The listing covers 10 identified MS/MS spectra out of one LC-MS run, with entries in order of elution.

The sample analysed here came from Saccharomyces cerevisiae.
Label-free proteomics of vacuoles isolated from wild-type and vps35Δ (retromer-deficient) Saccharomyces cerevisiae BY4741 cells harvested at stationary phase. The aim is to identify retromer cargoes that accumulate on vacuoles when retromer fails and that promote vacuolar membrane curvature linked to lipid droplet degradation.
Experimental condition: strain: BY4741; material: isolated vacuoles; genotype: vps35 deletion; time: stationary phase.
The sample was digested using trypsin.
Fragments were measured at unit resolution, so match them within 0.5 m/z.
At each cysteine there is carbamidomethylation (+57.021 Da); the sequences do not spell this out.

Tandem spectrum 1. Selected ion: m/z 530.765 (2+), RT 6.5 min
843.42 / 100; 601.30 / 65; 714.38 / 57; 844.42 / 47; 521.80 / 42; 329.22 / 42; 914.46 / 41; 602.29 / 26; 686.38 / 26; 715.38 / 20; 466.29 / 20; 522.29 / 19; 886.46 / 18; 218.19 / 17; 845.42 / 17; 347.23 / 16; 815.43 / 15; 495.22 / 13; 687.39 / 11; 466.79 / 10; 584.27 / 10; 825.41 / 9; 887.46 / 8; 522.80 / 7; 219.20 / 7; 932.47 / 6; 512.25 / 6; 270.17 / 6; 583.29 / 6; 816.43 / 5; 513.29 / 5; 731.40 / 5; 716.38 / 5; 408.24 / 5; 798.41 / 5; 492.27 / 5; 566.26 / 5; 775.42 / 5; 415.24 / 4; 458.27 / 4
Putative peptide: EREDAIEAK, 99%
Assigned peaks:
y2	218.19
y3	347.23
y7	775.42
y8++	466.29
b3	415.24
b5	601.30
b6	714.38
b7	843.42
b8	914.46
y3-H2O	329.22
b4-H2O	512.25
b5-H2O	583.29
b5-NH3	584.27
b7-H2O	825.41
a6	686.38
a7	815.43
a8	886.46
precursor-H2O++	521.80
b5 iso1	602.29
b6 iso1	715.38
b7 iso1	844.42

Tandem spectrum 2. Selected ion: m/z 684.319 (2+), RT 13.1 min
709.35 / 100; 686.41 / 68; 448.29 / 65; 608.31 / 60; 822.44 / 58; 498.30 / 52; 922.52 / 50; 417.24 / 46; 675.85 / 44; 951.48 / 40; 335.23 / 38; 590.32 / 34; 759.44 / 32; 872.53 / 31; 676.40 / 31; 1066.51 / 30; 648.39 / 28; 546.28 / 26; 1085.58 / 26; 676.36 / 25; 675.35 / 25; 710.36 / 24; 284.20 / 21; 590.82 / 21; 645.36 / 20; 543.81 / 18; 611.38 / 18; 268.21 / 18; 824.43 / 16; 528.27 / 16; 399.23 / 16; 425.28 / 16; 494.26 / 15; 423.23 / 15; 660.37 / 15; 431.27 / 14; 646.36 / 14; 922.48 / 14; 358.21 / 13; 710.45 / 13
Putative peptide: STLDELTNAM[+15.9949]EK, 99%
Assigned peaks:
y3	423.23
y4	494.26
y5	608.31
y6	709.35
y7	822.44
y8	951.48
y9	1066.51
b4	417.24
b5	546.28
b3-H2O	284.20
b4-H2O	399.23
b5-H2O	528.27
y10++ or y5-H2O	590.32
precursor-H2O++	675.35
y6 iso1	710.36

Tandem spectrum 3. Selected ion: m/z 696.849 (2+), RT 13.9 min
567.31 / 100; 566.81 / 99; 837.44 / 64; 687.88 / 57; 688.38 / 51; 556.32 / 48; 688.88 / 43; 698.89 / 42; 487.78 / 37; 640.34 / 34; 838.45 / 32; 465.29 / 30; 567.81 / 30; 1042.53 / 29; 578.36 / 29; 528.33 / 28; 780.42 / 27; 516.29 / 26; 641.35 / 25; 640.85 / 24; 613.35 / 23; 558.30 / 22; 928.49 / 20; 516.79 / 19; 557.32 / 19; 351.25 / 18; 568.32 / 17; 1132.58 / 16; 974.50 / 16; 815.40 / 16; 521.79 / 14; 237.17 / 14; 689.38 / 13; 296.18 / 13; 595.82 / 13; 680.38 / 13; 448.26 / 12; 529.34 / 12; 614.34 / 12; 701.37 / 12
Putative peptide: LFTGHGSDINFGK, 99%
Assigned peaks:
y3	351.25
y4	465.29
y5	578.36
y7	780.42
y8	837.44
y9	974.50
y9++	487.78
y10++	516.29
y11	1132.58
y11++	566.81
y12++	640.34
b5	556.32
b6	613.35
b8	815.40
b9	928.49
b10	1042.53
b10++	521.79
y4-NH3	448.26
a5	528.33
precursor-H2O++	687.88
b5 iso1	557.32
b6 iso1	614.34
y8 iso1	838.45

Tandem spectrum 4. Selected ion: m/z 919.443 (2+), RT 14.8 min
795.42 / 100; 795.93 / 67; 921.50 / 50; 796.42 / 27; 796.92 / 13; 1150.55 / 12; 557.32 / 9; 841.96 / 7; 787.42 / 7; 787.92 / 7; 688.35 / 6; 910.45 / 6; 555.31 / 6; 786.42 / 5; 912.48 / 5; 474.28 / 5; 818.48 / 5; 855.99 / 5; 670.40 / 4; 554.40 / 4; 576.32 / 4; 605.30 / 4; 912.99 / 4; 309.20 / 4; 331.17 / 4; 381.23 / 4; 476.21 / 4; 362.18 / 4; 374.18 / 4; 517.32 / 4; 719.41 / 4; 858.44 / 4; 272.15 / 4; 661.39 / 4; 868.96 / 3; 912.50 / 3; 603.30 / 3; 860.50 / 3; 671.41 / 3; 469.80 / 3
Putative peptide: TFPQTIDTASDQSDLAK, 90%
Assigned peaks:
y3	331.17
y6	661.39
y11	1150.55
y15++	795.42
y16++	868.96
b4	474.28
b6	688.35
b5-H2O	557.32
b6-H2O	670.40
b7-NH3	786.42
precursor-H2O++	910.45

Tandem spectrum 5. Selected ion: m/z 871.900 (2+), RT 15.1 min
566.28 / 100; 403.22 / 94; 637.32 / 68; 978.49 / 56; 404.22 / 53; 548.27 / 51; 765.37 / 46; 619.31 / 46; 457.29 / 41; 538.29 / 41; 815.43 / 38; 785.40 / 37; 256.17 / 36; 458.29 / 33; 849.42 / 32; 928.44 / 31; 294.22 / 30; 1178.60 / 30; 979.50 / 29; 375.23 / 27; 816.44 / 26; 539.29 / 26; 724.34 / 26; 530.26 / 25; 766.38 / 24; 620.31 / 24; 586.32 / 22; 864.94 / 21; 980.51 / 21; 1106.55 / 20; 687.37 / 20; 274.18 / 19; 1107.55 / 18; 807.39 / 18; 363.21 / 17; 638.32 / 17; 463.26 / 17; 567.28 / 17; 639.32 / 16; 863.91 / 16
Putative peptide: SSVEYAQYQTEYFK, 99%
Assigned peaks:
y2	294.22
y3	457.29
y4	586.32
y5	687.37
y6	815.43
y7	978.49
y8	1106.55
b3	274.18
b4	403.22
b5	566.28
b6	637.32
b7	765.37
b8	928.44
b3-H2O	256.17
b5-H2O	548.27
b6-H2O	619.31
a4	375.23
a5	538.29
b5 iso1	567.28
b6-H2O iso1	620.31
b6 iso1	638.32
b7 iso1	766.38
y6 iso1	816.44
y7 iso1	979.50

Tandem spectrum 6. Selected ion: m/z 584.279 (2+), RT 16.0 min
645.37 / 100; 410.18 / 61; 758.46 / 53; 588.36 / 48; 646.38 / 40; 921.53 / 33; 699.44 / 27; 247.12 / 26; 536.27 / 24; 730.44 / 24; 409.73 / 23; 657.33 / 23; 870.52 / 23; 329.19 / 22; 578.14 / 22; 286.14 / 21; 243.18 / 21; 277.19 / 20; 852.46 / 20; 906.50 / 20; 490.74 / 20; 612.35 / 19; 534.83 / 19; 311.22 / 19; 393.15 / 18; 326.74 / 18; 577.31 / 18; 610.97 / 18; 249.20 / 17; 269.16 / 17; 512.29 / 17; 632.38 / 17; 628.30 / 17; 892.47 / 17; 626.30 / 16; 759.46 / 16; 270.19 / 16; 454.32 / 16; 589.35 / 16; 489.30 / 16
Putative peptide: MDYLGPMVNK, 90%
Assigned peaks:
y5	588.36
y6	645.37
y7	758.46
y8	921.53
b2	247.12
b3	410.18
y2-H2O	243.18
y5 iso1	589.35
y6 iso1	646.38
y7 iso1	759.46

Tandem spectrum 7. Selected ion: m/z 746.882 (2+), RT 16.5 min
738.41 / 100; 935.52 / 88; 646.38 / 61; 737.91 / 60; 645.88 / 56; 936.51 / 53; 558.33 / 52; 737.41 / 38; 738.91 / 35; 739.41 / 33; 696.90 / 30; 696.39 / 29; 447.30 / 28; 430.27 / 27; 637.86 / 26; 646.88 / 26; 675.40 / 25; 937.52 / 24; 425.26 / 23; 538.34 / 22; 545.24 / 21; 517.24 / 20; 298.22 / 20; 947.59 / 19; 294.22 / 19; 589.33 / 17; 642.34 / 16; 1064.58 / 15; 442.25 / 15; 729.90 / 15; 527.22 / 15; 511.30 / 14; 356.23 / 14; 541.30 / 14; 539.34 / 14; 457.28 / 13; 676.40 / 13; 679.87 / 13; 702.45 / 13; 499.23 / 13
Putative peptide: TTLNQPYHLMFK, 99%
Assigned peaks:
y2	294.22
y3	425.26
y4	538.34
y5	675.40
y7	935.52
y9++	589.33
y10++	645.88
y11++	696.39
b4	430.27
b5	558.33
b3-H2O	298.22
b5-NH3	541.30
precursor-H2O++	737.91
y5 iso1	676.40
y7 iso1	936.51

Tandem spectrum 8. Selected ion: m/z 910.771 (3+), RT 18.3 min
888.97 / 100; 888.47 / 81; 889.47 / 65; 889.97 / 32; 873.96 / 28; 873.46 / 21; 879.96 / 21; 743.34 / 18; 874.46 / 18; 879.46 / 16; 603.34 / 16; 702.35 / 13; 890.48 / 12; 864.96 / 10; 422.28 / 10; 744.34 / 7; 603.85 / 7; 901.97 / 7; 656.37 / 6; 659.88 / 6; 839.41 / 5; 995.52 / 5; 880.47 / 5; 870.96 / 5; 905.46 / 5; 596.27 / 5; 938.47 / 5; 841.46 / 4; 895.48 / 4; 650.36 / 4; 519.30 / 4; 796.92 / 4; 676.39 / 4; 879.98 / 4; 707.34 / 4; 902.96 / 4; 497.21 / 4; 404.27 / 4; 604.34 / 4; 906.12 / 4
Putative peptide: HEDDVFPENSEIIPAVVHPDSNNR, 90%
Assigned peaks:
y6	702.35
y7	839.41
y8	938.47
y9++	519.30
y11++	603.34
y12++	659.88
b4	497.21
b5	596.27
b6	743.34
b6 iso1	744.34

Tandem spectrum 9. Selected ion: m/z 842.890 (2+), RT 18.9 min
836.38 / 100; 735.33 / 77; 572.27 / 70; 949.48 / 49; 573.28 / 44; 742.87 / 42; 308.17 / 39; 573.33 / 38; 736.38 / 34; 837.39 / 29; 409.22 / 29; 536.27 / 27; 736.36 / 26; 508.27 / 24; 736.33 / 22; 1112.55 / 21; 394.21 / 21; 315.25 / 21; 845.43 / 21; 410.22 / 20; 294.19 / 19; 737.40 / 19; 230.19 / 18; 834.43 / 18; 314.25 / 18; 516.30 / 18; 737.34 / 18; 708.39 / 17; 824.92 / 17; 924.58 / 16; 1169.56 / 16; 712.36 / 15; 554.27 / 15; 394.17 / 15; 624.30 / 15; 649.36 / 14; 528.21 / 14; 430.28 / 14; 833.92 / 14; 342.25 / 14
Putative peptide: SLIDSGYLTYYDM[+15.9949]K, 99%
Assigned peaks:
y2	294.19
y3	409.22
y4	572.27
y5	735.33
y6	836.38
y7	949.48
y8	1112.55
y9	1169.56
y12++	742.87
b3	314.25
b5	516.30
y4-H2O	554.27
a7	708.39
precursor-H2O++	833.92
y6 iso1	837.39

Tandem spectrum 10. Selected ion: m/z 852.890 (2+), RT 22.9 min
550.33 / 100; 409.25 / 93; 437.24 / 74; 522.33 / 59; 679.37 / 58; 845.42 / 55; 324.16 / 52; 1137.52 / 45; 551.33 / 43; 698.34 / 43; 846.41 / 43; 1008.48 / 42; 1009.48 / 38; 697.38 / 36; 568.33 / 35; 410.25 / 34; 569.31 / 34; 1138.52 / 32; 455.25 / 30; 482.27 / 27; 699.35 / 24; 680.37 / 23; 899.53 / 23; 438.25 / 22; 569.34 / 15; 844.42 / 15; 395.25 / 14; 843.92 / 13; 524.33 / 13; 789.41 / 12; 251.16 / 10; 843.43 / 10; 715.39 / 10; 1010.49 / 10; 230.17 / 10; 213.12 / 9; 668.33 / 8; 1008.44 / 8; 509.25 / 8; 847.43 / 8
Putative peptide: EPDLIEYFESSGYR, 99%
Assigned peaks:
y3	395.25
y4	482.27
y5	569.34
y6	698.34
y7	845.42
y8	1008.48
y9	1137.52
b4	455.25
b5	568.33
b6	697.38
b3-H2O	324.16
b4-H2O	437.24
b5-H2O	550.33
b6-H2O	679.37
precursor-H2O++	843.92
b4-H2O iso1	438.25
b5-H2O iso1	551.33
y6 iso1	699.35
y9 iso1	1138.52